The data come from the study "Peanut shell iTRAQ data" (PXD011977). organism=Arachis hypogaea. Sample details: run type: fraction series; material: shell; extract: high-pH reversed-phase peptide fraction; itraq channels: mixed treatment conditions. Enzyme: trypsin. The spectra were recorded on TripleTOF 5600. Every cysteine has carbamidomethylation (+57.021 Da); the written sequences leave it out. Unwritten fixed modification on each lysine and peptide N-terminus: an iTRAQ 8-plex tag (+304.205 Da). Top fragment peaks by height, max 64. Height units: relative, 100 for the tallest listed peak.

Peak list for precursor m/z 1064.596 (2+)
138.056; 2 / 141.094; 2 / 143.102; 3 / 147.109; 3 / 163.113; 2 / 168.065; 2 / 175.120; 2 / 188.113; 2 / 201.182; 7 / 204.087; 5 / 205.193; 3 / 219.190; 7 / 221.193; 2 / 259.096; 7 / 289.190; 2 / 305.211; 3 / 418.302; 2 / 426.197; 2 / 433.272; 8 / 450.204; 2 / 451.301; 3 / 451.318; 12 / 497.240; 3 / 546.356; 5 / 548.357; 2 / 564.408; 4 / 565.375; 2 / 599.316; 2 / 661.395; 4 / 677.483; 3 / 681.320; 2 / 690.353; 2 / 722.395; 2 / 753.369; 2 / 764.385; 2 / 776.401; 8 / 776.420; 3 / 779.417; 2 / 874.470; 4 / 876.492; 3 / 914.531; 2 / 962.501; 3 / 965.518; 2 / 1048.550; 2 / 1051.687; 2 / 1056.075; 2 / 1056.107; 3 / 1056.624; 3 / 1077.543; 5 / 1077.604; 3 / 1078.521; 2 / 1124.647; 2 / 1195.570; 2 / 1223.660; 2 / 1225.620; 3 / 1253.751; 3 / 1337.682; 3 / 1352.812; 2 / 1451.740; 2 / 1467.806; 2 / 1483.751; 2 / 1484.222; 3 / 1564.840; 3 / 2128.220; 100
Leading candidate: QLDDVSDFLNLIK (0.90)
Mods: only the fixed ones
Calculated mass: 2127.2037 Da
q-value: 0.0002
Precursor neutral mass: 2127.177 Da
Stretches of unproven order: F8-L9
Ion assignments: 451.32 -> y1, 564.41 -> y2, 677.48 -> y3, 1051.69 -> y6, 1253.75 -> y8, 1352.81 -> y9, 433.27 -> b1, 546.36 -> b2, 661.40 -> b3, 776.40 -> b4, 962.50 -> b6, 1077.54 -> b7, 1337.68 -> b9, 1451.74 -> b10, 1564.84 -> b11, 1056.11 -> precursor-NH3(2+), 2128.22 -> precursor, 305.21 -> whole tag